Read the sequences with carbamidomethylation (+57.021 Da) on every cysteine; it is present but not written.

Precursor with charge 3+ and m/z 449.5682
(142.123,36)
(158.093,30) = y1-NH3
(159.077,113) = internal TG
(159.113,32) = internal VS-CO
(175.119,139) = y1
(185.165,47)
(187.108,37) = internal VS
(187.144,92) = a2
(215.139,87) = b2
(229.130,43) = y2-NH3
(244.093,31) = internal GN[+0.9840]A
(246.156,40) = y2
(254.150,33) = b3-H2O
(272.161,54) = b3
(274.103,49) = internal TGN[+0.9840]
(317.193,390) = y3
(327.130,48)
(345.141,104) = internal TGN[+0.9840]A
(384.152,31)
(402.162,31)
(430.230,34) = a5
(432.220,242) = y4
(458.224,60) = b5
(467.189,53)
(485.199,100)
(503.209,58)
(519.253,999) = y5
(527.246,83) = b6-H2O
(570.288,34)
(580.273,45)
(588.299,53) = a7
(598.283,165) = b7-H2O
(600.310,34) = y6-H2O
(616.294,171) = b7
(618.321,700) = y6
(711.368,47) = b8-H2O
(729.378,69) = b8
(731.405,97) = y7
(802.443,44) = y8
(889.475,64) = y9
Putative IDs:
1) ITGN[+0.9840]ASAIVSN[+0.9840]AAR (strong, 95%)
Theoretical neutral mass: 1345.6838 Da
Mass error: -0.7 ppm
Matched intensity: 90%
Backbone bonds with an ion: 11 of 13
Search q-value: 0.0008
From protein: C-phycocyanin beta subunit (cpcB, Q54714)
Measured neutral mass: 1345.683 Da
Residues the ladder does not order: I1-T2, N4-A5

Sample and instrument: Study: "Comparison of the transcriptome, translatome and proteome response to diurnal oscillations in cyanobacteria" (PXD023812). The origin of the sample is Synechocystis sp. PCC 6803 substr. GT-I. Experimental condition: strain: PCC 6803 substrain GT-I; material: cells; medium: BG-11; setting: turbidostat photobioreactor, artificial day-night light regime, 7% CO2. The enzyme used for digestion was trypsin. Instrument: Q Exactive HF (fragmentation by HCD).